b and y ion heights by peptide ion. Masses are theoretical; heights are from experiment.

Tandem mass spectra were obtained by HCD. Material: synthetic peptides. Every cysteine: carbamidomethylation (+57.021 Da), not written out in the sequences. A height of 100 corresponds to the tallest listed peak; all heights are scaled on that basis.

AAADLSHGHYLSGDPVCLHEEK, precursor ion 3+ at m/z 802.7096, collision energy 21
- 506.25		75 y8^2
- 568.78		25 b11^2
- 698.32		100 b14^2
- 1011.49		50 y8

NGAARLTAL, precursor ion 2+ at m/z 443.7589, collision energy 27
- 132.10		100 y1
- 172.07		36 b2
- 203.14		46 y2
- 235.63		2 b5^2
- 243.11		25 b3
- 292.17		14 b6^2
- 304.19		2 y3
- 314.15		10 b4
- 322.71		39 y6^2
- 342.69		7 b7^2
- 378.21		4 b8^2
- 417.27		11 y4
- 470.25		15 b5
- 573.37		36 y5
- 583.33		25 b6
- 644.41		97 y6
- 684.38		29 b7
- 715.45		52 y7
- 755.42		38 b8
- 772.47		58 y8

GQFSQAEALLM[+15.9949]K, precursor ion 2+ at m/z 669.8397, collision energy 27
- 147.11		9 y1
- 186.09		100 b2
- 294.15		22 y2
- 333.16		29 b3
- 407.23		30 y3
- 420.19		11 b4
- 460.25		5 y8^2
- 503.77		3 y9^2
- 520.32		18 y4
- 548.25		6 b5
- 577.30		25 y10^2
- 591.35		25 y5
- 619.28		6 b6
- 641.33		2 y11^2
- 720.40		39 y6
- 748.33		4 b7
- 791.43		69 y7
- 819.36		4 b8
- 919.49		32 y8
- 932.45		6 b9
- 1006.52		82 y9
- 1045.53		4 b10
- 1153.59		76 y10
- 1192.57		3 b11

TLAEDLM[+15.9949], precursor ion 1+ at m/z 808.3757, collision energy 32
- 166.05		100 y1
- 215.14		74 b2
- 279.14		70 y2
- 286.18		41 b3
- 394.16		16 y3
- 415.22		12 b4
- 523.21		7 y4
- 530.25		40 b5
- 594.24		13 y5
- 643.33		7 b6

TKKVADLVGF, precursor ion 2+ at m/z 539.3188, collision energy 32
- 166.09		81 y1
- 223.11		100 y2
- 230.15		10 b2
- 322.18		7 y3
- 358.24		6 b3
- 378.73		13 b7^2
- 428.27		11 b8^2
- 456.78		2 b9^2
- 457.31		9 b4
- 528.35		10 b5
- 643.38		16 b6
- 756.46		53 b7
- 848.49		12 y8
- 855.53		46 b8
- 912.55		11 b9